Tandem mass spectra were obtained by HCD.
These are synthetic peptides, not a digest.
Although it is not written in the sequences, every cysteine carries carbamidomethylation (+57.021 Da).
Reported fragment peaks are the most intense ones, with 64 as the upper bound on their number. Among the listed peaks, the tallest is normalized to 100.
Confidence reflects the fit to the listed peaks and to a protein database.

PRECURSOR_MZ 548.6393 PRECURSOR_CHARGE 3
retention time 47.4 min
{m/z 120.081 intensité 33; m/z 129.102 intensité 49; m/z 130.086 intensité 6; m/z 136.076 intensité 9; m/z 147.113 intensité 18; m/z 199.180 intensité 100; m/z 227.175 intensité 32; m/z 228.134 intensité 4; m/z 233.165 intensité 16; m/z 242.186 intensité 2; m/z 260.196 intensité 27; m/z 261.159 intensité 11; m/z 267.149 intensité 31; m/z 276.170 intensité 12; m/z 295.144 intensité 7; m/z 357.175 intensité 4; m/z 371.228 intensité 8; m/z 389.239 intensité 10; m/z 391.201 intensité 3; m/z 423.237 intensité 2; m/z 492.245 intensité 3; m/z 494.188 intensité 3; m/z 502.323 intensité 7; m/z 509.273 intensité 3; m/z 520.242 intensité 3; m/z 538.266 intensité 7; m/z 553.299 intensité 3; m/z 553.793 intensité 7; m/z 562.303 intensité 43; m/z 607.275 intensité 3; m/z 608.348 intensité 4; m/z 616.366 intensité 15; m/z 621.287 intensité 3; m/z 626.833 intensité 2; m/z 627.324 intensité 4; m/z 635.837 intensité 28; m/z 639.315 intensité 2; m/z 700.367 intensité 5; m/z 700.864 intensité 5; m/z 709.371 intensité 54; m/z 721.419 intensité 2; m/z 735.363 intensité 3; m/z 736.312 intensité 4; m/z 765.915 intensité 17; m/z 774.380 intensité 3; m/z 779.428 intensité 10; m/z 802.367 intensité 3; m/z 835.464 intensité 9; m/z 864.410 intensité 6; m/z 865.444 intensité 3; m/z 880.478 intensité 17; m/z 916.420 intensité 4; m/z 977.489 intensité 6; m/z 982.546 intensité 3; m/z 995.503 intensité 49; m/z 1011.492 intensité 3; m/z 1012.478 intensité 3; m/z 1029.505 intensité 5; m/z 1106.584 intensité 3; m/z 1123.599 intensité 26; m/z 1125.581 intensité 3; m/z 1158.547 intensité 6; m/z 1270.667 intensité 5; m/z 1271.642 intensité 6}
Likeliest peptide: LLFFKDTYNIEIK, 0.99
Chemical formula: C80H122N16O21
Calculated mass: 1642.8970 Da
Bonds covered: 12 of 12
Order not fixed by the main ion series: none
Assigned peaks:
{m/z 120.081 intensité 33 [imm. F]; m/z 129.102 intensité 49 [y1-H2O]; m/z 130.086 intensité 6 [y1-NH3]; m/z 136.076 intensité 9 [imm. Y]; m/z 147.113 intensité 18 [y1]; m/z 199.180 intensité 100 [a2]; m/z 227.175 intensité 32 [b2]; m/z 228.134 intensité 4 [internal NI]; m/z 233.165 intensité 16 [internal LF-CO]; m/z 242.186 intensité 2 [y2-H2O]; m/z 260.196 intensité 27 [y2]; m/z 261.159 intensité 11 [internal LF]; m/z 267.149 intensité 31 [internal FF-CO]; m/z 276.170 intensité 12 [internal FK]; m/z 295.144 intensité 7 [internal FF]; m/z 357.175 intensité 4 [internal NIE]; m/z 371.228 intensité 8 [y3-H2O]; m/z 389.239 intensité 10 [y3]; m/z 391.201 intensité 3 [none]; m/z 423.237 intensité 2 [internal FFK]; m/z 492.245 intensité 3 [internal FKDT]; m/z 494.188 intensité 3 [internal DTYN]; m/z 502.323 intensité 7 [y4]; m/z 509.273 intensité 3 [none]; m/z 520.242 intensité 3 [internal YNIE]; m/z 538.266 intensité 7 [internal FFKD]; m/z 553.299 intensité 3 [y9-H2O^2]; m/z 553.793 intensité 7 [y9-NH3^2]; m/z 562.303 intensité 43 [y9^2]; m/z 607.275 intensité 3 [none]; m/z 608.348 intensité 4 [none]; m/z 616.366 intensité 15 [y5]; m/z 621.287 intensité 3 [none]; m/z 626.833 intensité 2 [y10-H2O^2]; m/z 627.324 intensité 4 [y10-NH3^2]; m/z 635.837 intensité 28 [y10^2]; m/z 639.315 intensité 2 [none]; m/z 700.367 intensité 5 [y11-H2O^2]; m/z 700.864 intensité 5 [y11-NH3^2]; m/z 709.371 intensité 54 [y11^2]; m/z 721.419 intensité 2 [none]; m/z 735.363 intensité 3 [none]; m/z 736.312 intensité 4 [none]; m/z 765.915 intensité 17 [y12^2]; m/z 774.380 intensité 3 [none]; m/z 779.428 intensité 10 [y6]; m/z 802.367 intensité 3 [none]; m/z 835.464 intensité 9 [none]; m/z 864.410 intensité 6 [none]; m/z 865.444 intensité 3 [none]; m/z 880.478 intensité 17 [y7]; m/z 916.420 intensité 4 [none]; m/z 977.489 intensité 6 [y8-H2O]; m/z 982.546 intensité 3 [none]; m/z 995.503 intensité 49 [y8]; m/z 1011.492 intensité 3 [none]; m/z 1012.478 intensité 3 [none]; m/z 1029.505 intensité 5 [none]; m/z 1106.584 intensité 3 [none]; m/z 1123.599 intensité 26 [y9]; m/z 1125.581 intensité 3 [none]; m/z 1158.547 intensité 6 [none]; m/z 1270.667 intensité 5 [y10]; m/z 1271.642 intensité 6 [none]}